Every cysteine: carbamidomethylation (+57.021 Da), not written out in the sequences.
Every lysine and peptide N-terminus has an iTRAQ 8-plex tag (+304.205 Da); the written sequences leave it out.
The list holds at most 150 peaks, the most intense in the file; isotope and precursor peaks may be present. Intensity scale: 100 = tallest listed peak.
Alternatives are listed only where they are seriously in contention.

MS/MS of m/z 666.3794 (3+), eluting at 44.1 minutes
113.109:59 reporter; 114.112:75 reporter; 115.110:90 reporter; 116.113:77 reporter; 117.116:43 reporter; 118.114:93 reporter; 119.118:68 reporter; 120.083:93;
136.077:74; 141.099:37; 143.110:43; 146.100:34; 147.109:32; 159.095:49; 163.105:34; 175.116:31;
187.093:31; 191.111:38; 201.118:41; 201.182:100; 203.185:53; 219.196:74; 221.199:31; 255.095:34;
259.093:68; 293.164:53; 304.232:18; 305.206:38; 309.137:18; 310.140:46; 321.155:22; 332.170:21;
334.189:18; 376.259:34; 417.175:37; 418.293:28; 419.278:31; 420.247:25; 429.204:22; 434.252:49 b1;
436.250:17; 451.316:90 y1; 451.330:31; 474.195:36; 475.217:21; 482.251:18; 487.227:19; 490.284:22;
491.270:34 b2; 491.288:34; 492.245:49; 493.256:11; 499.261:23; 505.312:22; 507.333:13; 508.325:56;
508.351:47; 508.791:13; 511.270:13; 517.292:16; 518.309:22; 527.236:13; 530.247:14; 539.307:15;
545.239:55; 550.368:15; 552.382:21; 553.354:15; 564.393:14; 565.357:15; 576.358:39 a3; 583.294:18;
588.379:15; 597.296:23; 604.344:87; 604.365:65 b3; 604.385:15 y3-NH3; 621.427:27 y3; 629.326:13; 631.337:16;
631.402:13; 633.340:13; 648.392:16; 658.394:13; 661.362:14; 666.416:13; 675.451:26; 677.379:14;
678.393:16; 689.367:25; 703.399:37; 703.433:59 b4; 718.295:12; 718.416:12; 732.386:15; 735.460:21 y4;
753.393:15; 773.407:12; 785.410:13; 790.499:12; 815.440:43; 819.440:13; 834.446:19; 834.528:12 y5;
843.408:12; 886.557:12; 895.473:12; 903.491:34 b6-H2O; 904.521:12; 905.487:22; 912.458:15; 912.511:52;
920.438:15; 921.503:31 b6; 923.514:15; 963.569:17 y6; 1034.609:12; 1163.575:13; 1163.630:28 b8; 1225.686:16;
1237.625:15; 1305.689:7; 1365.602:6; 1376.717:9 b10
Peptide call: EGLVMSLEVNIGK
How sure: 0.99
Next best: none
Molecular formula: C74[13C]14H153N21[15N]2O26S
Share of listed intensity explained: 27%
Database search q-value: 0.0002
Observed mass: 1996.116 Da
Order not shown by the fragments: M5-S6, I11-G12

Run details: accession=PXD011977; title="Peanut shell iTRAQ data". Sample: Arachis hypogaea. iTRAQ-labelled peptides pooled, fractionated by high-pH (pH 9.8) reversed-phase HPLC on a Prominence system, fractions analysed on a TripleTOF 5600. Conditions of this sample: run type: fraction series; material: shell; extract: high-pH reversed-phase peptide fraction; itraq channels: mixed treatment conditions. Digestion enzyme: trypsin. Acquisition instrument: TripleTOF 5600.